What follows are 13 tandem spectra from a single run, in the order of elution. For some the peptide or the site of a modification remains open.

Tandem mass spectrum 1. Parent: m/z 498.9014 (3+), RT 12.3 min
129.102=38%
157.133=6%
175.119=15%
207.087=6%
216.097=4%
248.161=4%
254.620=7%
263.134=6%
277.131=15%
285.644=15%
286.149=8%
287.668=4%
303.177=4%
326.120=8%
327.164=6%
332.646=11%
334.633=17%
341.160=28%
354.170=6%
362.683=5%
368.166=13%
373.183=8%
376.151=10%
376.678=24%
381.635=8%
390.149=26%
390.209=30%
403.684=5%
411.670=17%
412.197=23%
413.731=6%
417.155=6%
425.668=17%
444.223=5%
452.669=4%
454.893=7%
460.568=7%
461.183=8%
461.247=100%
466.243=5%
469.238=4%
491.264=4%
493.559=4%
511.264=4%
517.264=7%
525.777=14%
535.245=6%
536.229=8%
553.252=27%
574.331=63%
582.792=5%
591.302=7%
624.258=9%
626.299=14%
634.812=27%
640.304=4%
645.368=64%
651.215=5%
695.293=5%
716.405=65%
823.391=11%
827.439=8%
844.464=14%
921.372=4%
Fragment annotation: 175.119 -> y1+ | 303.177 -> y2+ | 390.209 -> y3+ | 461.247 -> y4+ | 574.331 -> y5+ | 287.668 -> y5++ | 645.368 -> y6+ | 716.405 -> y7+ | 844.464 -> y8+ | 491.264 -> y9++ | 326.120 -> b5++ | 390.149 -> b6++ | 425.668 -> b7++ | 921.372 -> b8+ | 461.183 -> b8++ | 553.252 -> b10++ | 286.149 -> y2-NH3+ | 373.183 -> y3-NH3+ | 444.223 -> y4-NH3+ | 827.439 -> y8-NH3+ | 413.731 -> y8-H2O++ | 525.777 -> y10-H3PO4++ | 591.302 -> y11-H3PO4++ | 634.812 -> y12-H3PO4++ | 277.131 -> b5-H3PO4++ | 341.160 -> b6-H3PO4++ | 381.635 -> b6-NH3++ | 376.678 -> b7-H3PO4++ | 417.155 -> b7-NH3++ | 823.391 -> b8-H3PO4+ | 412.197 -> b8-H3PO4++ | 452.669 -> b8-NH3++ | 466.243 -> prec-H3PO4+++ | 216.097 -> internal-SQ
Potential peptides:
* KSMS(+79.97)HQAAIASQR - fairly high
* KS(+79.97)MSHQAAIASQR - very low
Elemental formula: C57H100N21O22PS; Theoretical neutral mass: 1493.6810 Da; Matched intensity: 72%; Protein's organism: Mus musculus

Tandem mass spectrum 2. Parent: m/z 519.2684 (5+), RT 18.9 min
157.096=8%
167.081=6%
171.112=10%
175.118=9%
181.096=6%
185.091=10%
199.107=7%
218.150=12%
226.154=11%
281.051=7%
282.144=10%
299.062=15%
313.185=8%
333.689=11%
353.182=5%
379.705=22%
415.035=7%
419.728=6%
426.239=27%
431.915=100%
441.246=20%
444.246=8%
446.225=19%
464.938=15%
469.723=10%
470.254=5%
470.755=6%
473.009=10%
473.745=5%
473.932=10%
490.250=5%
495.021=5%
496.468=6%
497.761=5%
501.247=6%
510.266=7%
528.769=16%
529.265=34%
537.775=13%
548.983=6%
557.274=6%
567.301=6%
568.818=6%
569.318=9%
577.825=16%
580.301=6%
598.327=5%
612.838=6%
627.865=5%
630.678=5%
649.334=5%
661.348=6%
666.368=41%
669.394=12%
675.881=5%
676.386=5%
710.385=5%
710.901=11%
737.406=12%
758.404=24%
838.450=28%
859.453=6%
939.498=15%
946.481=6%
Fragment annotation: 446.225 -> y4+ | 661.348 -> y6+ | 758.404 -> y7+ | 379.705 -> y7++ | 859.453 -> y8+ | 946.481 -> y9+ | 473.745 -> y9++ | 537.775 -> y10++ | 528.769 -> y10-H2O++ | 529.265 -> y10-NH3++ | 313.185 -> b5-NH3++ | 612.838 -> b11-H3PO4++ | 710.901 -> b13-H3PO4++ | 353.182 -> internal-PASP
Potential peptides:
* KKEQKPFT(+79.97)PASPVQSTPSKPSDK - low
* KKEQKPFTPAS(+79.97)PVQSTPSKPSDK - very low
Protein's organism: Mus musculus

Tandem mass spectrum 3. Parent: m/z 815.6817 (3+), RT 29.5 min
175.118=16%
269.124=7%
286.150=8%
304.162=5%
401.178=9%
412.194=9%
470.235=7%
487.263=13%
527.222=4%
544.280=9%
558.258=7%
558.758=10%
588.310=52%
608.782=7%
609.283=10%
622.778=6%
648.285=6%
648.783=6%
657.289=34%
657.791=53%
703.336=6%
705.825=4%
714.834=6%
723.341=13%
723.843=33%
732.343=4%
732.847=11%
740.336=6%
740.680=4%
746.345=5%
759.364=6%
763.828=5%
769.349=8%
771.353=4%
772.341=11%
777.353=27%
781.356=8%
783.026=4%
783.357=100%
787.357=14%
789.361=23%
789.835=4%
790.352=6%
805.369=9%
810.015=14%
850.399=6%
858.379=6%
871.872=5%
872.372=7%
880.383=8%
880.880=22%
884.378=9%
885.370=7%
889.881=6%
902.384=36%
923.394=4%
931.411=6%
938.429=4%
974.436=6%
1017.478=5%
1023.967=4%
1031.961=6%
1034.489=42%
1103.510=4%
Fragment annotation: 175.118 -> y1+ | 487.263 -> y4+ | 588.310 -> y5+ | 703.336 -> y6+ | 850.399 -> y7+ | 1034.489 -> y9+ | 286.150 -> b2+ | 401.178 -> b3+ | 787.357 -> b7+ | 902.384 -> b8+ | 558.258 -> b10++ | 622.778 -> b11++ | 470.235 -> y4-NH3+ | 1103.510 -> y10-H3PO4+ | 723.341 -> y13-H3PO4++ | 269.124 -> b2-NH3+ | 527.222 -> b5-H2O+ | 769.349 -> b7-H2O+ | 884.378 -> b8-H2O+ | 657.289 -> b12-H3PO4++ | 880.383 -> b16-H3PO4++ | 759.364 -> a7+ | 783.026 -> prec-H3PO4+++ | 657.791 -> b12-H3PO4++ iso1
Potential peptides:
* ERDSGLEDGRES(+79.97)PSFDTPSQR - high
Elemental formula: C95H150N31O43P; Theoretical neutral mass: 2444.0241 Da; Matched intensity: 46%; Protein's organism: Mus musculus

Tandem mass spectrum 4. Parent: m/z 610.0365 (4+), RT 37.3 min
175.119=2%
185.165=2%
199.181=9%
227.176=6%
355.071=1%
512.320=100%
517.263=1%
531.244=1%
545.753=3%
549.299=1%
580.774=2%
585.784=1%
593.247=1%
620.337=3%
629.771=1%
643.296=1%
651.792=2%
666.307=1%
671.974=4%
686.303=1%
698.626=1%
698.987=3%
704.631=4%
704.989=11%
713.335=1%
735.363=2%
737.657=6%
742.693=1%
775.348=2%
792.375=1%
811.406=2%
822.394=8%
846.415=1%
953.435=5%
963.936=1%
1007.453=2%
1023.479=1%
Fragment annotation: 175.119 -> y1+ | 549.299 -> y5+ | 620.337 -> y6+ | 735.363 -> y7+ | 822.394 -> y8+ | 953.435 -> y9+ | 545.753 -> y10++ | 651.792 -> y12++ | 704.631 -> y19+++ | 737.657 -> y20+++ | 775.348 -> y21+++ | 227.176 -> b2+ | 686.303 -> y13-H3PO4++ | 963.936 -> y18-H3PO4++ | 1007.453 -> y19-H3PO4++ | 199.181 -> a2+
Potential peptides:
* ILVSSSRPQS(+79.97)PDHMSDASISSR - fairly high
Elemental formula: C96H162N31O39PS; Theoretical neutral mass: 2436.1105 Da; Matched intensity: 29%; Protein's organism: Mus musculus

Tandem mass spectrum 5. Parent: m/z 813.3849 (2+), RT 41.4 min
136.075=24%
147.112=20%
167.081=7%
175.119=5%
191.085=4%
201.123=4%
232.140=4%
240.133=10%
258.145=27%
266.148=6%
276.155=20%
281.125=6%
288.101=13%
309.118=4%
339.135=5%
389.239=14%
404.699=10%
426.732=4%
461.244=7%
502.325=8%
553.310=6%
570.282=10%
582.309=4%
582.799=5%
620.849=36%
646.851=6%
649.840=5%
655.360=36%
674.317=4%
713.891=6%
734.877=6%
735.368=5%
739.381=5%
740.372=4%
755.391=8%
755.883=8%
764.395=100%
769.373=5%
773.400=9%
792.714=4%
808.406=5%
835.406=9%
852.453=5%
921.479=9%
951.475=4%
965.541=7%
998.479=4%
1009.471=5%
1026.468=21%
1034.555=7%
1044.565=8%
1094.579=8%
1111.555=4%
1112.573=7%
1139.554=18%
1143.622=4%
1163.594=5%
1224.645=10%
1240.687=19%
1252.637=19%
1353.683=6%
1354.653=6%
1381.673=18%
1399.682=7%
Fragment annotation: 147.112 -> y1+ | 276.155 -> y2+ | 389.239 -> y3+ | 502.325 -> y4+ | 1044.565 -> y8+ | 1240.687 -> y10+ | 620.849 -> y10++ | 258.145 -> y2-H2O+ | 655.360 -> y11-H3PO4++ | 288.101 -> b3-H3PO4+ | 1026.468 -> b9-H3PO4+ | 1139.554 -> b10-H3PO4+ | 570.282 -> b10-H3PO4++ | 1252.637 -> b11-H3PO4+ | 1381.673 -> b12-H3PO4+ | 191.085 -> a2+ | 764.395 -> prec-H3PO4++
Potential peptides:
* SMS(+79.97)PVERQELLEK - fairly high
Elemental formula: C65H113N18O26PS; Theoretical neutral mass: 1624.7532 Da; Matched intensity: 57%; Protein's organism: Mus musculus

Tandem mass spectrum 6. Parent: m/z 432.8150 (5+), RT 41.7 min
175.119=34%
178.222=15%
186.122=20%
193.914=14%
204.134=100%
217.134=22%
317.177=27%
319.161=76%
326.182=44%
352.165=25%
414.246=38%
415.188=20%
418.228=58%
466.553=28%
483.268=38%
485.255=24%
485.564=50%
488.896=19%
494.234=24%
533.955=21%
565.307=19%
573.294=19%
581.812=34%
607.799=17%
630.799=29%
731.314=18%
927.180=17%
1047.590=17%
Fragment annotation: 204.134 -> y2+ | 319.161 -> y3+ | 418.228 -> y4+ | 414.246 -> b3+ | 630.799 -> b10++ | 466.553 -> b11+++ | 186.122 -> y2-H2O+ | 483.268 -> b4-H3PO4+ | 326.182 -> b6-H3PO4++ | 581.812 -> b10-H3PO4++
Potential peptides:
* ERKS(+79.97)PAINFHHTPFVDGK - high
Elemental formula: C94H143N28O29P; Theoretical neutral mass: 2159.0313 Da; Matched intensity: 54%; Protein's organism: Mus musculus

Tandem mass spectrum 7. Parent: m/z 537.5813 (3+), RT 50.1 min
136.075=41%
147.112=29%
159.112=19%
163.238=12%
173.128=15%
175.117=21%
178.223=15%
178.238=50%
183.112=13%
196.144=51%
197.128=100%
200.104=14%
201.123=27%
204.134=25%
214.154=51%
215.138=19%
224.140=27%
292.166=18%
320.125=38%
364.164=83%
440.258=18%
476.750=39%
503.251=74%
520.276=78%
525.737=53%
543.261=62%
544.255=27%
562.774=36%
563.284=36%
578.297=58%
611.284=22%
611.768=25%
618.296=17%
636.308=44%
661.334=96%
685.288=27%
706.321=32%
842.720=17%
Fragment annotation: 147.112 -> y1+ | 204.134 -> y2+ | 364.164 -> y3+ | 578.297 -> y5+ | 525.737 -> y8++ | 611.768 -> y10++ | 661.334 -> y6-H3PO4+ | 476.750 -> y8-H3PO4++ | 562.774 -> y10-H3PO4++ | 636.308 -> y11-H3PO4++ | 224.140 -> b2-H2O+ | 543.261 -> b5-H2O+ | 706.321 -> b6-H2O+ | 214.154 -> a2+ | 197.128 -> internal-TI-H2O | 215.138 -> internal-TI | 292.166 -> internal-YK | 320.125 -> internal-FGD | 136.075 -> imm(Y)
Potential peptides:
* QIFGDYKT(+79.97)TIC(+57.02)GK - medium
* QIFGDYKTT(+79.97)IC(+57.02)GK - very low
Protein's organism: Mus musculus

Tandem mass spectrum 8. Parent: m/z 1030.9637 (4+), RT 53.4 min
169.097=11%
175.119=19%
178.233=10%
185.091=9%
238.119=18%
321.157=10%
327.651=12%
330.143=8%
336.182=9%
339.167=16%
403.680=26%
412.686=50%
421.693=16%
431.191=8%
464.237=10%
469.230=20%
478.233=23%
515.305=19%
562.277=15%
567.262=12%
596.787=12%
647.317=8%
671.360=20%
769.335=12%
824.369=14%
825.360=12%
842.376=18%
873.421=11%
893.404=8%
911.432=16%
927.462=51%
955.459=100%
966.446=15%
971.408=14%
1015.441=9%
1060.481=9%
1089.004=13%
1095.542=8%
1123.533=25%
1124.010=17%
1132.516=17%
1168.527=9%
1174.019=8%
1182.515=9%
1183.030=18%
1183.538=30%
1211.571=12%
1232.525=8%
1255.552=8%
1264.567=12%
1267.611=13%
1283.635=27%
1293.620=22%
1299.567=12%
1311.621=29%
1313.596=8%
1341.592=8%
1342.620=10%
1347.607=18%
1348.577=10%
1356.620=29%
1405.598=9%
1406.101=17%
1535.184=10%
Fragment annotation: 175.119 -> y1+ | 515.305 -> y4+ | 769.335 -> y6+ | 1015.441 -> y18++ | 1405.598 -> y26++ | 567.262 -> b5+ | 327.651 -> b6++ | 842.376 -> b8+ | 421.693 -> b8++ | 955.459 -> b9+ | 478.233 -> b9++ | 1123.533 -> b11+ | 562.277 -> b11++ | 1311.621 -> b13+ | 671.360 -> y6-H3PO4+ | 336.182 -> y6-H3PO4++ | 873.421 -> y8-H3PO4+ | 966.446 -> y18-H3PO4++ | 1060.481 -> y20-H3PO4++ | 1089.004 -> y21-H3PO4++ | 1132.516 -> y22-H3PO4++ | 1183.030 -> y23-H3PO4++ | 1264.567 -> y24-H3PO4++ | 1348.577 -> y25-NH3++ | 1356.620 -> y26-H3PO4++ | 824.369 -> b8-H2O+ | 825.360 -> b8-NH3+ | 412.686 -> b8-H2O++ | 469.230 -> b9-H2O++ | 596.787 -> b12-H2O++ | 1293.620 -> b13-H2O+ | 647.317 -> b13-H2O++ | 927.462 -> a9+ | 1283.635 -> a13+ | 169.097 -> internal-PA | 185.091 -> internal-PS | 1183.538 -> y23-H3PO4++ iso1 | 1406.101 -> y26++ iso1
Potential peptides:
* SRGEHSSTLPASTPSYTSGTSPTSLSSLEEDSDSS(+79.97)PSRR - medium
* SRGEHSSTLPASTPSYTSGTSPTSLSSLEEDSDS(+79.97)SPSRR - very low
Protein's organism: Mus musculus

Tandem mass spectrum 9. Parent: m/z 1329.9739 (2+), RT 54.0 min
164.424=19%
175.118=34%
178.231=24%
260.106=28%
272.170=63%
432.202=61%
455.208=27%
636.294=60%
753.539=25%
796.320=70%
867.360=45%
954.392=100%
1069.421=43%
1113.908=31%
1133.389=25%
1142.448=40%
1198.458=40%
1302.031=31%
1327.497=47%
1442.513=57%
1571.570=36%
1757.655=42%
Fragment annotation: 175.118 -> y1+ | 272.170 -> y2+ | 432.202 -> y3+ | 636.294 -> y5+ | 796.320 -> y6+ | 867.360 -> y7+ | 954.392 -> y8+ | 1069.421 -> y9+ | 1198.458 -> y10+ | 1327.497 -> y11+ | 1442.513 -> y12+ | 1571.570 -> y13+ | 1757.655 -> y15+ | 260.106 -> b2+
Potential peptides:
* VC(+57.02)GPSS(+79.97)SFGEEDEEDSAC(+57.02)GFC(+57.02)PR - low
* VC(+57.02)GPS(+79.97)SSFGEEDEEDSAC(+57.02)GFC(+57.02)PR - very low
* VC(+57.02)GPSSS(+79.97)FGEEDEEDSAC(+57.02)GFC(+57.02)PR - very low
Protein's organism: Mus musculus

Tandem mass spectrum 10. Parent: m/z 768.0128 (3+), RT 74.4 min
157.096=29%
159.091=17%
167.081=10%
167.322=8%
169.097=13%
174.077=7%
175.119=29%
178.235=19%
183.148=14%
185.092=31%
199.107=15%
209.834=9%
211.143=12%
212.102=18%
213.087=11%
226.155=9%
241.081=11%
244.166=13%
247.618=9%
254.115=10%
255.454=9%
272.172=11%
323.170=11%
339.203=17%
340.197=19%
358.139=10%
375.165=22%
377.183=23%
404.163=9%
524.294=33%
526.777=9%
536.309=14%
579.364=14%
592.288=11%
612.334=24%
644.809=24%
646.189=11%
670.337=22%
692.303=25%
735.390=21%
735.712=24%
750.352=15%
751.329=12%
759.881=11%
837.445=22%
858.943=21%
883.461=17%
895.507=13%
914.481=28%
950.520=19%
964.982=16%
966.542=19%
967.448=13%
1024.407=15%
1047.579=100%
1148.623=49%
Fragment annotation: 244.166 -> y2+ | 692.303 -> y6+ | 967.448 -> y16++ | 185.092 -> b2+ | 226.155 -> y2-H2O+ | 167.081 -> b2-H2O+ | 254.115 -> b3-H2O+ | 157.096 -> a2+ | 159.091 -> imm(W)
Potential peptides:
* SPSPTFSWLPNKTS(+79.97)PPSS(+79.97)PK - very low
* S(+79.97)PSPTFSWLPNKTS(+79.97)PPSSPK - very low
* SPS(+79.97)PTFSWLPNKTS(+79.97)PPSSPK - very low
* S(+79.97)PSPTFSWLPNKTSPPSS(+79.97)PK - very low

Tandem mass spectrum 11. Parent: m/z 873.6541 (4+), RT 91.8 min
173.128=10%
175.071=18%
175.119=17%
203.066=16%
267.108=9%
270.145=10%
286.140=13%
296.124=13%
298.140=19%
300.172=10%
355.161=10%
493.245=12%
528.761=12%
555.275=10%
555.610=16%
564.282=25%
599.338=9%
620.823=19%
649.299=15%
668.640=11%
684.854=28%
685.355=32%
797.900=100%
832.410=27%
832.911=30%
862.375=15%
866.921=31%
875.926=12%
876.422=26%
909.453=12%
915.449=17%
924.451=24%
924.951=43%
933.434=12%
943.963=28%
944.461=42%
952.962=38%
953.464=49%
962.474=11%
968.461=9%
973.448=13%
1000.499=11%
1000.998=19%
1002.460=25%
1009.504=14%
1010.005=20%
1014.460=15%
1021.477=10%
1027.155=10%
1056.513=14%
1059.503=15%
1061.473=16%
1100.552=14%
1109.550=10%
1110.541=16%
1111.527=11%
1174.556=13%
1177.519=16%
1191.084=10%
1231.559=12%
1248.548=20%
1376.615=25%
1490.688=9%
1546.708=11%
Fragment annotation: 175.119 -> y1+ | 599.338 -> y6+ | 300.172 -> y6++ | 493.245 -> y10++ | 1056.513 -> y11+ | 528.761 -> y11++ | 564.282 -> y12++ | 620.823 -> y13++ | 684.854 -> y14++ | 797.900 -> y16++ | 973.448 -> y19++ | 649.299 -> y19+++ | 203.066 -> b2+ | 1014.460 -> b9+ | 1177.519 -> b10+ | 1248.548 -> b11+ | 1376.615 -> b12+ | 1546.708 -> b14+ | 968.461 -> y10-NH3+ | 1109.550 -> y12-H2O+ | 1110.541 -> y12-NH3+ | 555.275 -> y12-H2O++ | 832.410 -> y17-H3PO4++ | 875.926 -> y18-H3PO4++ | 924.451 -> y19-H3PO4++ | 952.962 -> y20-H3PO4++ | 1009.504 -> y21-H3PO4++ | 298.140 -> b3-H2O+ | 355.161 -> b4-H2O+ | 175.071 -> a2+ | 267.108 -> internal-EH | 286.140 -> internal-LGD | 685.355 -> y14++ iso1 | 832.911 -> y17-H3PO4++ iso1 | 924.951 -> y19-H3PO4++ iso1 | 953.464 -> y20-H3PO4++ iso1 | 1010.005 -> y21-H3PO4++ iso1
Potential peptides:
* DSLGDFIEHYAQLGPSS(+79.97)PEQLAAGAEEGGGPRR - high
Elemental formula: C146H224N43O55P; Theoretical neutral mass: 3490.5791 Da; Matched intensity: 65%; Protein's organism: Mus musculus

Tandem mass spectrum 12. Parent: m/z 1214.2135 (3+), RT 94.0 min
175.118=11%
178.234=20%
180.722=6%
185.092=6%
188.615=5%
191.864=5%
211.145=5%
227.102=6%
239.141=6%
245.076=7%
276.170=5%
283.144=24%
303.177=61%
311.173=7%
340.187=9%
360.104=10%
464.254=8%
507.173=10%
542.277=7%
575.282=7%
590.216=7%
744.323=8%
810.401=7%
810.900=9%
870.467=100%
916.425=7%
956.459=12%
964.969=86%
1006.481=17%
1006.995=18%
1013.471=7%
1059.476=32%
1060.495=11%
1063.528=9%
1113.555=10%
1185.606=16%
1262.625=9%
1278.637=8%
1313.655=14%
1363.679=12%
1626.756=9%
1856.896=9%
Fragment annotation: 175.118 -> y1+ | 303.177 -> y2+ | 870.467 -> y7+ | 1185.606 -> y10+ | 810.401 -> y13++ | 964.969 -> y16++ | 956.459 -> y16-NH3++ | 1006.481 -> y17-H3PO4++ | 1113.555 -> y19-H3PO4++ | 1363.679 -> y24-H3PO4++ | 283.144 -> a2+ | 211.145 -> internal-PL | 245.076 -> internal-DE | 340.187 -> internal-PLE | 360.104 -> internal-DDE | 507.173 -> internal-FDDE | 810.900 -> y13++ iso1
Potential peptides:
* YFDDEFTAQSITIT(+79.97)PPDRYDSLDPLELDQR - fairly high
Elemental formula: C158H235N38O59P; Theoretical neutral mass: 3639.6294 Da; Matched intensity: 63%; Protein's organism: Mus musculus

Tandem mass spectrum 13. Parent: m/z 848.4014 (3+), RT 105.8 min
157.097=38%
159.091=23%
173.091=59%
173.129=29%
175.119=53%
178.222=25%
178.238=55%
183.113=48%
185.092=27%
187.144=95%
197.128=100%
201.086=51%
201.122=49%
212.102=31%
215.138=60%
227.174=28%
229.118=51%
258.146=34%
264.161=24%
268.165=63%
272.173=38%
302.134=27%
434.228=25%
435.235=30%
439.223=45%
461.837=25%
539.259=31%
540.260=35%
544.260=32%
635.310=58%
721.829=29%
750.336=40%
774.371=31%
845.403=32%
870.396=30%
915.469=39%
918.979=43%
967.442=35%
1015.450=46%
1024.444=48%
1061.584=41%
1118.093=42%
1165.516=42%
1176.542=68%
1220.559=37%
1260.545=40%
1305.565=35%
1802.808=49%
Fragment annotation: 439.223 -> y3+ | 540.260 -> y4+ | 774.371 -> y6+ | 1176.542 -> y10+ | 1305.565 -> y11+ | 721.829 -> y12++ | 1015.450 -> y17++ | 215.138 -> b2+ | 258.146 -> y2-H2O+ | 197.128 -> b2-H2O+ | 268.165 -> b3-H2O+ | 187.144 -> a2+ | 302.134 -> internal-TAE
Potential peptides:
* ITAEVEVVEMHESDISAYTYEK - fairly high
Elemental formula: C111H171N25O41S; Theoretical neutral mass: 2542.1785 Da; Matched intensity: 33%; Protein's organism: Mus musculus

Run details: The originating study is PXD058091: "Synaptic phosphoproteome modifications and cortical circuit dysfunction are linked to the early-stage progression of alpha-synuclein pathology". The sample under study is from Mus musculus. Experimental condition: strain: C57; material: sensorimotor cortex homogenate; treatment: alpha-synuclein preformed fibrils; time: 3 months post-injection; extract: phosphopeptide enrichment (PolyMAC). Protein digestion was performed with trypsin. Fragmentation was carried out by HCD, with Orbitrap Fusion Lumos as the instrument.